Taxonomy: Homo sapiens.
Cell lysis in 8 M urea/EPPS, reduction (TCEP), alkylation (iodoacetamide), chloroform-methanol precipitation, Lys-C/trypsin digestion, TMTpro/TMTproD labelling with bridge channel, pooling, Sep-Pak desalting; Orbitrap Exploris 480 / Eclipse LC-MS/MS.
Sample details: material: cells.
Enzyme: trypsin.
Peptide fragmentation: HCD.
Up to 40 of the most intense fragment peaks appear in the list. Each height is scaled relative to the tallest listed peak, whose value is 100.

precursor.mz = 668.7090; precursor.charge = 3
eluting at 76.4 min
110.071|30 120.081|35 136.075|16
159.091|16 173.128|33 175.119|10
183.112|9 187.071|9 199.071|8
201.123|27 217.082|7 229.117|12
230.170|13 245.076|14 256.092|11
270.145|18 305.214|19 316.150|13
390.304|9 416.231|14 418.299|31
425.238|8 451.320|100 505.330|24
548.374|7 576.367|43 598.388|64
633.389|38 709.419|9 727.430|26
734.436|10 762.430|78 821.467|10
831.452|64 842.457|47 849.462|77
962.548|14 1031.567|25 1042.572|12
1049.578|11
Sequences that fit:
  (+304.21)-LSAGESISLDEFK(+304.21) | 0.99
PTMs: a TMTpro tag on the N-terminus and a TMTpro tag on K13; Formula: C77[13C]14H148N16[15N]4O29; Theoretical neutral mass: 2003.1072 Da; Intensity explained: 87%; Bonds covered: 12 of 12; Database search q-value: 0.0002; Protein match: Calcium uptake protein 2, mitochondrial (MICU2, Q8IYU8); Residues: 307-319; Taxon: Homo sapiens; Neutral mass: 2003.105 Da; Residues whose order the peaks leave open: none
Assigned peaks:
110.071|30 [n/a] 120.081|35 [imm(F)] 136.075|16 [n/a]
159.091|16 [n/a] 173.128|33 [int(SI-CO)] 175.119|10 [n/a]
183.112|9 [int(SI-H2O)] 187.071|9 [int(GE)] 199.071|8 [int(ES-H2O)]
201.123|27 [int(SI)] 217.082|7 [int(ES)] 229.117|12 [int(LD)]
230.170|13 [n/a] 245.076|14 [int(DE)] 256.092|11 [n/a]
270.145|18 [n/a] 305.214|19 [intact tag] 316.150|13 [int(SLD)]
390.304|9 [a1] 416.231|14 [n/a] 418.299|31 [b1]
425.238|8 [n/a] 451.320|100 [y1] 505.330|24 [b2]
548.374|7 [a3] 576.367|43 [b3] 598.388|64 [y2]
633.389|38 [b4] 709.419|9 [y3-H2O] 727.430|26 [y3]
734.436|10 [a5] 762.430|78 [b5] 821.467|10 [a6]
831.452|64 [b6-H2O] 842.457|47 [y4] 849.462|77 [b6]
962.548|14 [b7] 1031.567|25 [b8-H2O] 1042.572|12 [y6]
1049.578|11 [b8]